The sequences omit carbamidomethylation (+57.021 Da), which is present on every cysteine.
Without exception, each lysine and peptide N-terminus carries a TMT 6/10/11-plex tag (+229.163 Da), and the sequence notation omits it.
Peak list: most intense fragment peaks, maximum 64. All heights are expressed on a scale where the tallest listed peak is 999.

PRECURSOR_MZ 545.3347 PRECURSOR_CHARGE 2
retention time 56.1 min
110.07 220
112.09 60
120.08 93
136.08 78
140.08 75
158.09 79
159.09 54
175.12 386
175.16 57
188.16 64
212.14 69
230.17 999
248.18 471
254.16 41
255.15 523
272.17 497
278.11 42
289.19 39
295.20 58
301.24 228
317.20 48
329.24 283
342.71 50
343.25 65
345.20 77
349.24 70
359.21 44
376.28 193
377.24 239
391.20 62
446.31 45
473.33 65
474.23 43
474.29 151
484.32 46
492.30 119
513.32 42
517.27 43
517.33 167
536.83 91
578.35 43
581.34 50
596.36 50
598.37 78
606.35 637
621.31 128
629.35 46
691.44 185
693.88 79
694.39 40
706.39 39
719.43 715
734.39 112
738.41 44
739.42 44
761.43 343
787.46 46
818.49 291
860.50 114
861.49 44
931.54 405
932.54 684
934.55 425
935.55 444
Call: VYNIVPR
Est. probability: 0.40
Not ruled out: VYNIPVR, probability 0.35
The order of two neighbouring residues is in doubt.
Observed mass: 1088.655 Da
Peak annotations, assuming the first:
- imm R-NH3, 112.09
- imm Y, 136.08
- y1-NH3, 158.09
- y1, 175.12
- whole tag, 230.17
- y2-H2O, 254.16
- y2-NH3, 255.15
- y2, 272.17
- internal-YN, 278.11
- a1, 301.24
- b1, 329.24
- internal-YNI, 391.20
- b2-H2O, 474.29
- y4, 484.32
- b2, 492.30
- p-NH3 2+, 536.83
- a3, 578.35
- y5-NH3, 581.34
- y5, 598.37
- b3, 606.35
- a4, 691.44
- b4, 719.43
- y6, 761.43
- b5, 818.49

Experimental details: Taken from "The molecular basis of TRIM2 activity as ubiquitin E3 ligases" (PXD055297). Species in the dataset: Homo sapiens and Mus musculus. Recorded for this sample: method: TMT isobaric labelling, high pH reversed-phase fractionation, nanoLC-MS/MS DDA; fraction: fraction 3. Peptides were generated by digestion with trypsin. Note that fragmentation was by HCD.